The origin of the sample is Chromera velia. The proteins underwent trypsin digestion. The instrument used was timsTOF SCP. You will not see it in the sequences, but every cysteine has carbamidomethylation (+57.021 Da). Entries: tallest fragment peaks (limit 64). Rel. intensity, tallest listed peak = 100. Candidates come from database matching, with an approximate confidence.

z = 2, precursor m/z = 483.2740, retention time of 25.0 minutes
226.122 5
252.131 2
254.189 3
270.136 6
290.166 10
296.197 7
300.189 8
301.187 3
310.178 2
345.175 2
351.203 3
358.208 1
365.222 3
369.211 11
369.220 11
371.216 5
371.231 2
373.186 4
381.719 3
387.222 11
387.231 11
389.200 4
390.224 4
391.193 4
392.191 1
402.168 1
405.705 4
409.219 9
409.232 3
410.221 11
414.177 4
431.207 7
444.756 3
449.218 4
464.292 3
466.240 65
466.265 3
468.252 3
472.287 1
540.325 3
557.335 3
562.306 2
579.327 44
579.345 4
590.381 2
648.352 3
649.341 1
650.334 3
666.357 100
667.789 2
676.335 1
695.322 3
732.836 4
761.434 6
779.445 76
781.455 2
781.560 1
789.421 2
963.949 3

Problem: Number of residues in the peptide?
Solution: Its length is 9 residues.

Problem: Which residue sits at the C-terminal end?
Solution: Arginine (R)

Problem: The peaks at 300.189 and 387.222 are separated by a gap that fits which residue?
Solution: The observed gap, 87.033, agrees with the residue mass of serine (S), 87.032.

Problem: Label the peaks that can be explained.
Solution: 409.219 [y3 +FSR], 466.240 [y4 +G], 579.327 [y5 +L], 290.166 [y5²⁺], 666.357 [y6 +S], 779.445 [y7 +L], 390.224 [y7²⁺], 300.189 [b3 +SVL], 387.222 [b4 +S], 557.335 [b6 +LG], 392.191 [y3-NH3], 449.218 [y4-NH3], 562.306 [y5-NH3], 648.352 [y6-H2O], 649.341 [y6-NH3], 761.434 [y7-H2O], 369.211 [b4-H2O], 371.231 [internal LSLG]

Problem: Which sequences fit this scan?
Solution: SVLSLGFSR
Probability correct: 99%